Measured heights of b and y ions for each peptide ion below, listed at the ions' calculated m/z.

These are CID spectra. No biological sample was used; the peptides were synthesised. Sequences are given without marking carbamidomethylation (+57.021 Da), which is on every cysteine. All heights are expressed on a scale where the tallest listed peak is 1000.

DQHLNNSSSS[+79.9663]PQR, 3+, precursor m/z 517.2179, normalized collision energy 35
```text
ion 175.119: 60 "y1"
ion 200.619: 50 "y3²⁺"
ion 244.093: 20 "b2"
ion 284.118: 10 "y4²⁺"
ion 303.178: 30 "y2"
ion 327.634: 180 "y5²⁺"
ion 361.664: 140 "b6²⁺"
ion 371.150: 150 "y6²⁺"
ion 381.152: 60 "b3"
ion 400.230: 140 "y3"
ion 405.180: 1000 "b7²⁺"
ion 414.666: 160 "y7²⁺"
ion 448.696: 250 "b8²⁺"
ion 471.687: 80 "y8²⁺"
ion 492.212: 220 "b9²⁺"
ion 494.236: 250 "b4"
ion 528.709: 10 "y9²⁺"
ion 567.229: 170 "y4"
ion 575.712: 30 "b10²⁺"
ion 585.251: 40 "y10²⁺"
ion 608.279: 60 "b5"
ion 624.238: 10 "b11²⁺"
ion 653.780: 10 "y11²⁺"
ion 654.261: 610 "y5"
ion 688.267: 80 "b12²⁺"
ion 722.322: 50 "b6"
ion 741.293: 600 "y6"
ion 809.354: 80 "b7"
ion 828.325: 50 "y7"
ion 896.386: 70 "b8"
```

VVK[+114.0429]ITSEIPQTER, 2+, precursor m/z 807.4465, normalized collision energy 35
```text
ion 405.209: 30 "y3"
ion 441.282: 120 "b3"
ion 533.268: 10 "y4"
ion 554.366: 120 "b4"
ion 630.321: 1000 "y5"
ion 655.414: 70 "b5"
ion 708.378: 280 "y11²⁺"
ion 742.446: 50 "b6"
ion 743.405: 210 "y6"
ion 757.912: 30 "y12²⁺"
ion 871.488: 90 "b7"
ion 872.447: 100 "y7"
ion 959.479: 180 "y8"
ion 984.572: 480 "b8"
ion 1060.527: 410 "y9"
ion 1081.625: 10 "b9"
ion 1173.611: 270 "y10"
ion 1209.684: 20 "b10"
ion 1310.731: 10 "b11"
ion 1415.749: 10 "y11"
ion 1439.774: 10 "b12"
```

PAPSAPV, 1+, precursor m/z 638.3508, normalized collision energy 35
```text
ion 215.139: 70 "y2"
ion 266.150: 10 "b3"
ion 286.176: 20 "y3"
ion 353.182: 40 "b4"
ion 373.208: 30 "y4"
ion 424.219: 1000 "b5"
ion 470.261: 750 "y5"
ion 521.272: 70 "b6"
ion 541.298: 20 "y6"
```

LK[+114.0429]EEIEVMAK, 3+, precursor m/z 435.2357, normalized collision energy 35
```text
ion 147.113: 40 "y1"
ion 175.099: 10 "y3²⁺"
ion 218.150: 140 "y2"
ion 224.633: 80 "y4²⁺"
ion 243.140: 90 "b3²⁺"
ion 289.154: 80 "y5²⁺"
ion 307.661: 80 "b4²⁺"
ion 345.696: 110 "y6²⁺"
ion 349.190: 310 "y3"
ion 356.229: 70 "b2"
ion 364.203: 400 "b5²⁺"
ion 410.218: 80 "y7²⁺"
ion 428.724: 140 "b6²⁺"
ion 448.259: 690 "y4"
ion 474.739: 40 "y8²⁺"
ion 478.258: 160 "b7²⁺"
ion 485.272: 60 "b3"
ion 543.779: 40 "b8²⁺"
ion 577.301: 1000 "y5"
ion 579.297: 110 "b9²⁺"
ion 595.808: 120 "y9²⁺"
ion 614.314: 450 "b4"
ion 690.385: 60 "y6"
ion 727.398: 210 "b5"
ion 856.441: 80 "b6"
ion 955.509: 10 "b7"
```

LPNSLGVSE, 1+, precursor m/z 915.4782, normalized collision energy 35
```text
ion 325.187: 30 "b3"
ion 391.182: 30 "y4"
ion 412.219: 110 "b4"
ion 504.266: 40 "y5"
ion 525.303: 180 "b5"
ion 582.325: 160 "b6"
ion 591.298: 40 "y6"
ion 681.393: 1000 "b7"
ion 705.341: 100 "y7"
ion 768.425: 260 "b8"
ion 802.394: 210 "y8"
```

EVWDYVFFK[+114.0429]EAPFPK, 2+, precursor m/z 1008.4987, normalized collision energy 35
```text
ion 391.234: 40 "y3"
ion 415.198: 10 "b3"
ion 465.756: 40 "y7²⁺"
ion 488.287: 440 "y4"
ion 530.225: 70 "b4"
ion 539.290: 10 "y8²⁺"
ion 559.324: 330 "y5"
ion 612.824: 20 "y9²⁺"
ion 664.819: 30 "b9²⁺"
ion 688.366: 290 "y6"
ion 693.288: 140 "b5"
ion 729.340: 20 "b10²⁺"
ion 743.890: 70 "y11²⁺"
ion 764.859: 30 "b11²⁺"
ion 792.356: 190 "b6"
ion 801.404: 30 "y12²⁺"
ion 886.920: 30 "b13²⁺"
ion 894.443: 260 "y13²⁺"
ion 930.504: 410 "y7"
ion 935.446: 20 "b14²⁺"
ion 939.425: 130 "b7"
ion 943.977: 20 "y14²⁺"
ion 1077.573: 480 "y8"
ion 1086.493: 150 "b8"
ion 1224.641: 1000 "y9"
ion 1323.710: 340 "y10"
ion 1328.631: 70 "b9"
ion 1457.674: 90 "b10"
ion 1486.773: 130 "y11"
ion 1528.711: 180 "b11"
ion 1601.800: 80 "y12"
ion 1772.832: 90 "b13"
ion 1787.879: 10 "y13"
```

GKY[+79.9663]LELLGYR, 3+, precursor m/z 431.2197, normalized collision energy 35
```text
ion 175.119: 20 "y1"
ion 215.080: 20 "b3²⁺"
ion 254.648: 150 "y4²⁺"
ion 311.190: 90 "y5²⁺"
ion 336.144: 50 "b5²⁺"
ion 338.182: 60 "y2"
ion 375.711: 30 "y6²⁺"
ion 392.686: 310 "b6²⁺"
ion 395.204: 950 "y3"
ion 449.228: 1000 "b7²⁺"
ion 477.738: 70 "b8²⁺"
ion 508.288: 230 "y4"
ion 542.237: 10 "b4"
ion 553.768: 10 "y8²⁺"
ion 559.270: 20 "b9²⁺"
ion 621.372: 40 "y5"
ion 671.280: 70 "b5"
ion 784.364: 120 "b6"
```

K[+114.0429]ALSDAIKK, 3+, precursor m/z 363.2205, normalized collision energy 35
```text
ion 147.113: 130 "y1"
ion 157.595: 60 "b2²⁺"
ion 194.650: 40 "y3²⁺"
ion 214.137: 50 "b3²⁺"
ion 230.168: 1000 "y4²⁺"
ion 257.653: 110 "b4²⁺"
ion 275.208: 140 "y2"
ion 287.682: 100 "y5²⁺"
ion 314.182: 310 "b2"
ion 315.166: 140 "b5²⁺"
ion 331.198: 430 "y6²⁺"
ion 350.685: 20 "b6²⁺"
ion 388.292: 710 "y3"
ion 407.227: 30 "b7²⁺"
ion 423.258: 170 "y8²⁺"
ion 427.266: 190 "b3"
ion 459.329: 230 "y4"
ion 471.274: 30 "b8²⁺"
ion 514.298: 50 "b4"
ion 574.356: 150 "y5"
ion 629.325: 220 "b5"
ion 661.388: 260 "y6"
ion 700.362: 50 "b6"
ion 774.472: 30 "y7"
ion 813.446: 50 "b7"
ion 845.509: 50 "y8"
```

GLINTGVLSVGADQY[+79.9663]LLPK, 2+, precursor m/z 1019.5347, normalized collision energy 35
```text
ion 357.250: 50 "y3"
ion 470.334: 20 "y4"
ion 499.287: 20 "b5"
ion 542.757: 10 "y9²⁺"
ion 635.808: 10 "y11²⁺"
ion 655.377: 50 "b7"
ion 713.363: 60 "y5"
ion 768.461: 70 "b8"
ion 820.918: 40 "y15²⁺"
ion 841.422: 90 "y6"
ion 855.493: 40 "b9"
ion 877.940: 50 "y16²⁺"
ion 934.482: 50 "y17²⁺"
ion 954.562: 110 "b10"
ion 956.449: 150 "y7"
ion 1011.583: 10 "b11"
ion 1027.486: 70 "y8"
ion 1082.620: 20 "b12"
ion 1084.507: 1000 "y9"
ion 1183.576: 240 "y10"
ion 1197.647: 30 "b13"
ion 1270.608: 570 "y11"
ion 1325.706: 10 "b14"
ion 1383.692: 360 "y12"
ion 1482.760: 40 "y13"
ion 1539.782: 100 "y14"
ion 1568.736: 40 "b15"
ion 1640.829: 30 "y15"
ion 1681.820: 70 "b16"
ion 1794.904: 260 "b17"
```

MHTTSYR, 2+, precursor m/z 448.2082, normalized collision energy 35
```text
ion 269.107: 808 "b2"
ion 370.154: 154 "b3"
ion 382.688: 231 "y6²⁺"
ion 425.214: 77 "y3"
ion 526.262: 192 "y4"
ion 627.310: 1000 "y5"
ion 764.369: 77 "y6"
```

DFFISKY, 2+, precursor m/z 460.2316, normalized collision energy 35
```text
ion 182.081: 550 "y1"
ion 263.103: 470 "b2"
ion 310.176: 40 "y2"
ion 329.184: 100 "y5²⁺"
ion 369.695: 200 "b6²⁺"
ion 397.208: 400 "y3"
ion 402.718: 20 "y6²⁺"
ion 410.171: 370 "b3"
ion 510.292: 480 "y4"
ion 523.255: 350 "b4"
ion 610.287: 150 "b5"
ion 657.361: 1000 "y5"
ion 738.382: 840 "b6"
```

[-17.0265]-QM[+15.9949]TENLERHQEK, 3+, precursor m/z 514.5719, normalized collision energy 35
```text
ion 259.075: 220 "b2"
ion 271.140: 10 "y4²⁺"
ion 276.155: 30 "y2"
ion 349.191: 130 "y5²⁺"
ion 360.122: 140 "b3"
ion 404.214: 70 "y3"
ion 413.712: 230 "y6²⁺"
ion 470.254: 280 "y7²⁺"
ion 489.165: 20 "b4"
ion 501.221: 20 "b8²⁺"
ion 527.275: 1000 "y8²⁺"
ion 541.273: 60 "y4"
ion 569.751: 70 "b9²⁺"
ion 591.797: 490 "y9²⁺"
ion 603.208: 40 "b5"
ion 633.780: 370 "b10²⁺"
ion 642.321: 990 "y10²⁺"
ion 697.374: 20 "y5"
ion 698.302: 290 "b11²⁺"
ion 716.292: 60 "b6"
```